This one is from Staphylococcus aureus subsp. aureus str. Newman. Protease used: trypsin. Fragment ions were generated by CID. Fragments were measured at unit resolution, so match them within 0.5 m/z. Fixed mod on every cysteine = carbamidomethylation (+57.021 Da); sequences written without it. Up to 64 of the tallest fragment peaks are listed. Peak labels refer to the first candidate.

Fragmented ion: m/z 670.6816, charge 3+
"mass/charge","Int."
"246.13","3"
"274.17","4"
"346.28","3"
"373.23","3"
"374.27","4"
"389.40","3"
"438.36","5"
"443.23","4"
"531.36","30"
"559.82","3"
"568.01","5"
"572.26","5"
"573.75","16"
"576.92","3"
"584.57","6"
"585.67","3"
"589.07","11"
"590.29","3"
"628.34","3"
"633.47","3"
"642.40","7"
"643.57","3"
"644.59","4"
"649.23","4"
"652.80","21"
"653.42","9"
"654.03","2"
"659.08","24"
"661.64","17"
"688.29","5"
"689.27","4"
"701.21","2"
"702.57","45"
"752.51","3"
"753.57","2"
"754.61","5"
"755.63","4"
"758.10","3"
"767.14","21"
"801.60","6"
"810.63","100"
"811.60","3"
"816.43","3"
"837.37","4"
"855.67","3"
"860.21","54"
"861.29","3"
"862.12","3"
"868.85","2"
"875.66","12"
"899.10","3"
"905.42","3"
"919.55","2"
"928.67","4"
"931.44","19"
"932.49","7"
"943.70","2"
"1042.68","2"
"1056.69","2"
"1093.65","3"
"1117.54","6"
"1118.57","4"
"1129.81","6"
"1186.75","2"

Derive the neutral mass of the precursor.
With 1.00728 as the proton mass, (m/z − 1.00728) × 3 = 2009.023 Da.

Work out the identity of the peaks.
b2-H2O at 274.17, b3-H2O at 373.23, y8++ at 438.36, y9++ at 531.36, y15+++ at 573.75, y10++ at 589.07, y6 at 642.40, y6 isotope at 643.57, y11++ at 652.80, b6-H2O at 688.29, y12++ at 702.57, y13++ at 767.14, y14++ at 810.63, b7-H2O at 816.43, y15++ at 860.21, y8 at 875.66, b16++ at 928.67, b8-H2O at 931.44, b8-H2O isotope at 932.49

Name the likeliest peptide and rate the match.
QYVSEVQDWPK[Label:13C(6)15N(2)]PGVSFK[Label:13C(6)15N(2)], 0.99

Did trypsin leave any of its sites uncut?
No missed sites.

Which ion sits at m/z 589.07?
The identity of the m/z 589.07 peak is y10++: the last 10 residues (DWPKPGVSFK), charge 2+.

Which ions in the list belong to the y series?
y6, y8, y9, y10, y11, y12, y13, y14 and y15.

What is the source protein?
Adenine phosphoribosyltransferase (apt, A6QHH7), residues 5 to 21.